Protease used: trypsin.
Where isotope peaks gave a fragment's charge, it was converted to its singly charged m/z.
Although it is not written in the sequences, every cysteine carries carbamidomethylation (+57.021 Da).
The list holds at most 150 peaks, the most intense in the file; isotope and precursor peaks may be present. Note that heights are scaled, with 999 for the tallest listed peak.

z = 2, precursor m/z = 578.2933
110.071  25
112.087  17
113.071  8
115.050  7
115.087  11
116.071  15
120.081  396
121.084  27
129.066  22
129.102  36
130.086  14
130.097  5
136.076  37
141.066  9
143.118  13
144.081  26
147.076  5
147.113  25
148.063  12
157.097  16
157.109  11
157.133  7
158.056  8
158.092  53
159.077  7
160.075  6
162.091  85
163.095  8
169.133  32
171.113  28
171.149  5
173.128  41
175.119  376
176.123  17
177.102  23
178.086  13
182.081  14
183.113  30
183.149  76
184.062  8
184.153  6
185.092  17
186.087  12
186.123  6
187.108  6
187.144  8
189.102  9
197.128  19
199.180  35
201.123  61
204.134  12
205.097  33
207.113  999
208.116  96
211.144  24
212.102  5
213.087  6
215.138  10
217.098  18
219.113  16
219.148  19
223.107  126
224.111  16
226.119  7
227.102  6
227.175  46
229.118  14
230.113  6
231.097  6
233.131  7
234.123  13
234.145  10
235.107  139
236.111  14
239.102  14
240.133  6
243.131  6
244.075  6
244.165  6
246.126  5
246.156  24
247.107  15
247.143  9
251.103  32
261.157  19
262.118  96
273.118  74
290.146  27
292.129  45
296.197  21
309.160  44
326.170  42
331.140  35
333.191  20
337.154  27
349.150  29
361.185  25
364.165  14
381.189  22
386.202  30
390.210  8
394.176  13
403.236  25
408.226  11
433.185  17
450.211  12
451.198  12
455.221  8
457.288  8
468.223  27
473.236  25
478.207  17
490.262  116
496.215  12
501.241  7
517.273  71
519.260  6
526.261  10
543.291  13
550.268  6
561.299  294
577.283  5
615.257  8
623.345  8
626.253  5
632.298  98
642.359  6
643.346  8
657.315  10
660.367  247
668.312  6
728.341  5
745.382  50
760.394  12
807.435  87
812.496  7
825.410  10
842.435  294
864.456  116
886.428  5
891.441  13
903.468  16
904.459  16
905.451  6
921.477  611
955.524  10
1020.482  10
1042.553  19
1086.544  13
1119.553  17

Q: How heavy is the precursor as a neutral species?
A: Mass (neutral) 1154.572 Da, computed as (m/z − 1.00728) × 2.

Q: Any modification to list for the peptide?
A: No.

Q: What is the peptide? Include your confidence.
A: SFGGFVASLDR (0.99)

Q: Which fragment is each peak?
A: imm(R-NH3) at 112.087; internal GG at 115.050; imm(F) at 120.081; imm(F)+i at 121.084; internal AS-H2O at 141.066; internal VA-CO at 143.118; y1-H2O at 157.109; y1-NH3 at 158.092; internal AS at 159.077; internal VA at 171.113; internal SL-CO at 173.128; y1 at 175.119; y1+i at 176.123; internal FG-CO at 177.102; internal SL-H2O at 183.113; internal SL at 201.123; internal FG at 205.097; a2 at 207.113; a2+i at 208.116; b2-H2O at 217.098; internal FV-CO at 219.148; internal LD at 229.118; b2 at 235.107; b2+i at 236.111; internal FV at 247.143; internal FGG at 262.118; y2-NH3 at 273.118; y2 at 290.146; b3 at 292.129; b4-H2O at 331.140; b4 at 349.150; internal GGFV at 361.185; y3-NH3 at 386.202; a5 at 468.223; y4-NH3 at 473.236; b5-H2O at 478.207; y4 at 490.262; b5 at 496.215; y10-NH3(2+) at 526.261; y5-H2O at 543.291; y5 at 561.299; y6-H2O at 642.359; y6-NH3 at 643.346; y6 at 660.367; y7 at 807.435; y8 at 864.456; y9-H2O at 903.468; y9-NH3 at 904.459; y9 at 921.477